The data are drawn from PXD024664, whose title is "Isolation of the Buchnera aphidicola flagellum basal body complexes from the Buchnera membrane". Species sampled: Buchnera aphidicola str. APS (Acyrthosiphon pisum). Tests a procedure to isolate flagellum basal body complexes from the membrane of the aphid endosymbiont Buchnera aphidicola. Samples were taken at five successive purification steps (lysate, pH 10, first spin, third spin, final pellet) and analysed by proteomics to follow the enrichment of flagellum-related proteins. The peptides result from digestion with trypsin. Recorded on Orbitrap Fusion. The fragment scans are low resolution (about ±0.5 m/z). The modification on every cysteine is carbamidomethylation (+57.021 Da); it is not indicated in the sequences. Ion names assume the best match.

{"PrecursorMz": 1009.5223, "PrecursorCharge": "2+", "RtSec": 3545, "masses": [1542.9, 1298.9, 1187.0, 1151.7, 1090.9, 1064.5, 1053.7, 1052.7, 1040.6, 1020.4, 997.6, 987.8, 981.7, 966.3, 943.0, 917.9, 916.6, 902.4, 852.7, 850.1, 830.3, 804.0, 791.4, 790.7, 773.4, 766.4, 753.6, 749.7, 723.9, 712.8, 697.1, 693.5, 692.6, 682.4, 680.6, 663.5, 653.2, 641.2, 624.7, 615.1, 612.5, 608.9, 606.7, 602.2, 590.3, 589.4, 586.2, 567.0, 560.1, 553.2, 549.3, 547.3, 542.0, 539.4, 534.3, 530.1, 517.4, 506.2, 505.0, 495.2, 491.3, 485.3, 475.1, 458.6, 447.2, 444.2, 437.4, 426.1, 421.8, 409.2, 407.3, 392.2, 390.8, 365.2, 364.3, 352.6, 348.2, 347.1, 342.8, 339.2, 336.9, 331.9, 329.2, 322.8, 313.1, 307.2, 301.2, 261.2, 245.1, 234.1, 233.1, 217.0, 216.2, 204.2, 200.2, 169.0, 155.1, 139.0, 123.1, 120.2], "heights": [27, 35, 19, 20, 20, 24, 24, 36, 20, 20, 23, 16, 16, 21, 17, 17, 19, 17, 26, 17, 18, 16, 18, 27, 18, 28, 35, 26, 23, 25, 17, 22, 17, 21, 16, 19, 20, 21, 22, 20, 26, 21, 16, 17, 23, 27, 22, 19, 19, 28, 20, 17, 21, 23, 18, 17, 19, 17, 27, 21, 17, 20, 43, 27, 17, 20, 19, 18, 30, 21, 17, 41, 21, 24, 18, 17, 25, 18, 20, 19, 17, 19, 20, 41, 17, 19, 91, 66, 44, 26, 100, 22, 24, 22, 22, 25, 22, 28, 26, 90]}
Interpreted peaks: 204.2: y2+ +GK, 301.2: y3+ +P, 753.6: y7+, 852.7: y8+ +V, 981.7: y9+ +E, 1052.7: y10+ +A, 1151.7: y11+ +V, 1298.9: y12+ +F, 1542.9: y14+ +PF, 261.2: b2+ +FL, 348.2: b3+ +S, 589.4: y6-NH3+, 233.1: a2+, 692.6: a6+, 1053.7: y10+ isotope
Candidates, best first: {"FLSQPFFVAEVFTGFPGK": "99%"}
Calculated monoisotopic mass: 2017.0349 Da
Backbone bonds with an ion: 11 of 17
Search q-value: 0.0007
Precursor neutral mass: 2017.030 Da
Order not fixed by the main ion series: F1-L2, P5-F6, F12-F15, G17-K18